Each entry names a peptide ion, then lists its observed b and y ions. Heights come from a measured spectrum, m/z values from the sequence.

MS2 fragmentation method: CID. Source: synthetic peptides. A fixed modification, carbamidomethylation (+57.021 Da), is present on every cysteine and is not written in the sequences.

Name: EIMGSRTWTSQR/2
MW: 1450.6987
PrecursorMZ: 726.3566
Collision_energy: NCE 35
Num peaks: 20
303.1775 2 y2
374.1744 4 b3
390.2096 9 y3
467.7463 4 y7(2+)
481.2317 2 b8(2+)
491.2572 9 y4
511.2623 2 y8(2+)
539.7731 4 y9(2+)
575.2715 4 b10(2+)
605.2933 6 y10(2+)
639.3008 4 b11(2+)
661.8353 100 y11(2+)
674.3290 9 b6
677.3365 15 y5
775.3767 4 b7
778.3842 19 y6
961.4560 8 b8
1062.5037 17 b9
1149.5358 9 b10
1277.5942 15 b11

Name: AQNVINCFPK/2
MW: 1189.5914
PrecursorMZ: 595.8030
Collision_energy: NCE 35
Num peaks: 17
200.1030 16 b2
244.1656 10 y2
314.1459 14 b3
391.2340 8 y3
413.2143 32 b4
496.2551 8 y8(2+)
526.2984 14 b5
551.2646 11 y4
560.2844 4 y9(2+)
640.3413 3 b6
665.3076 41 y5
778.3916 100 y6
800.3719 5 b7
877.4600 18 y7
947.4404 10 b8
991.5030 60 y8
1044.4932 2 b9

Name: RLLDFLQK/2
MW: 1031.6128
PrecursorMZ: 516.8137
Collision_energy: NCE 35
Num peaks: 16
147.1128 1 y1
275.1714 6 y2
379.7316 2 b6(2+)
382.2211 1 y6(2+)
383.2765 5 b3
388.2554 4 y3
438.7631 1 y7(2+)
443.7609 1 b7(2+)
498.3035 100 b4
535.3239 61 y4
645.3719 36 b5
650.3508 3 y5
758.4559 53 b6
763.4349 1 y6
876.5189 3 y7
886.5145 45 b7

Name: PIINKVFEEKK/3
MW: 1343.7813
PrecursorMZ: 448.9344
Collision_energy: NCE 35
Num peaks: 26
147.1128 7 y1
211.1441 19 b2
275.2078 16 y2
324.2282 22 b3
333.2209 14 b6(2+)
340.6843 4 y5(2+)
390.2185 13 y6(2+)
404.2504 5 y3
406.7551 4 b7(2+)
438.2711 15 b4
454.2660 3 y7(2+)
471.2764 2 b8(2+)
511.2875 10 y8(2+)
533.2930 8 y4
535.7977 8 b9(2+)
566.3661 22 b5
567.8295 100 y9(2+)
599.8452 33 b10(2+)
624.3715 23 y10(2+)
665.4344 4 b6
680.3614 27 y5
779.4298 6 y6
812.5029 1 b7
907.5247 2 y7
941.5455 2 b8
1070.5880 3 b9

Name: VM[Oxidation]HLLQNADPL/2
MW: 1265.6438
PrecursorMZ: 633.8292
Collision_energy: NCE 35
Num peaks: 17
229.1547 37 y2
344.1816 9 y3
497.2541 5 b4
510.7773 3 y9(2+)
519.7555 9 b9(2+)
529.2617 5 y5
568.2819 6 b10(2+)
584.2950 2 y10(2+)
610.3381 12 b5
657.3203 5 y6
738.3967 11 b6
770.4043 2 y7
852.4396 4 b7
883.4883 2 y8
923.4767 17 b8
1020.5472 3 y9
1038.5037 100 b9